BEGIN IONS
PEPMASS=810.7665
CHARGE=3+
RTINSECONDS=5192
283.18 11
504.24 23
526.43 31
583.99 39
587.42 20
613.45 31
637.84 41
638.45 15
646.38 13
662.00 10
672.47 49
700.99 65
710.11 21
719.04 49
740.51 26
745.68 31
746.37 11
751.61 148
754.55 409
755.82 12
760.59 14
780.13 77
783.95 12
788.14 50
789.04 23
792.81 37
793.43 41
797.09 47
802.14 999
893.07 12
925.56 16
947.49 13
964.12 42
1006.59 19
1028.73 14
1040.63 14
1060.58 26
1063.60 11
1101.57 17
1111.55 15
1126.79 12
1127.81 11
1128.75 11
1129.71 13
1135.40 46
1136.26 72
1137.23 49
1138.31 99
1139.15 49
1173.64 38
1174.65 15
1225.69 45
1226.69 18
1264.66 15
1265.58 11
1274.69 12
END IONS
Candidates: {"[+304.2071]-DLILQC[+45.9877]LDDK[+304.2071]DESIR": "90%"}
Elemental formula: C91[13C]14H178N22[15N]4O34S2
Monoisotopic mass: 2429.2791 Da
Intensity explained: 4%
Cleavages seen: 3 of 14
Protein match: AP-3 complex subunit delta-1 (AP3D1, O14617)
Measured neutral mass: 2429.278 Da
Residues whose order the peaks leave open: D1-D8, K10-D11, E12-R15
Peak assignments: y4 = 504.24; y6²⁺ = 526.43; y7²⁺ = 583.99; b11²⁺ = 964.12

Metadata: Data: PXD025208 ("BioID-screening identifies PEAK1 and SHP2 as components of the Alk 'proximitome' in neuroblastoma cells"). The sample was sourced from Homo sapiens. Experimental condition: strain: neuroblastoma cell line expressing inducible ALK-BirA*; material: cells; extract: streptavidin pull-down of biotinylated proteins. Digested with trypsin. Instrument = Orbitrap Fusion Lumos; fragmentation = CID. Low-resolution MS/MS; allow 0.5 m/z on fragment masses.